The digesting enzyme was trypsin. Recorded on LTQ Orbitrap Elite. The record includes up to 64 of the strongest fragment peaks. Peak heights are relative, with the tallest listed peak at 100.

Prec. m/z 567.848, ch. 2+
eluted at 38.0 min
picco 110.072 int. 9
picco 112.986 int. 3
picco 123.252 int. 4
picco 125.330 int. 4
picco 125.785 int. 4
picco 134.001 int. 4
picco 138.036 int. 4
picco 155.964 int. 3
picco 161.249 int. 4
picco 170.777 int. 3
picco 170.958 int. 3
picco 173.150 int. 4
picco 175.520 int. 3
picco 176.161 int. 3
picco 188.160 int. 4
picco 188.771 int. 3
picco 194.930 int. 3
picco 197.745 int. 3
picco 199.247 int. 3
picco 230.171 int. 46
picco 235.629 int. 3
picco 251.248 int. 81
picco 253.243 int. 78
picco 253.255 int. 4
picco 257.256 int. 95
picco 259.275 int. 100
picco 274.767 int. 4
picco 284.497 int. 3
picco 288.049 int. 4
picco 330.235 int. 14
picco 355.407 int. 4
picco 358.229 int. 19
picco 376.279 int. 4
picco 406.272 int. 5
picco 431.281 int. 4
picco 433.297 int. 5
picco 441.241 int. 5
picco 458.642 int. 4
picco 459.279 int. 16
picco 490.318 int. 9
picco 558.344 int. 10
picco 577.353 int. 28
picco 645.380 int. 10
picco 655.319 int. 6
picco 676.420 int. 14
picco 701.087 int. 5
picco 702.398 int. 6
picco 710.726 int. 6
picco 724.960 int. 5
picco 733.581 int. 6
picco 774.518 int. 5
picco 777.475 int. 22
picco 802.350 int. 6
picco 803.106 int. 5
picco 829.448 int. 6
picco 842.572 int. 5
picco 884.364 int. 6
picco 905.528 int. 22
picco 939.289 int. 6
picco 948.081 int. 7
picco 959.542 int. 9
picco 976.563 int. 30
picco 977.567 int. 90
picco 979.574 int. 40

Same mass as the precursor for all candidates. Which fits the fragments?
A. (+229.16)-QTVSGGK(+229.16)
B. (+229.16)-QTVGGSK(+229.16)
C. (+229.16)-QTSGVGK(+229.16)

(+229.16)-QTVSGGK(+229.16), choice A. Tally of matched b and y ions: 11 for A, 7 for B and 7 for C.

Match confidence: 99%
Peak assignments:
230.17,intact tag
330.24,a1
358.23,b1
376.28,y1
431.28,a2
433.30,y2
459.28,b2
490.32,y3
558.34,b3
577.35,y4
645.38,b4
676.42,y5
702.40,b5
777.48,y6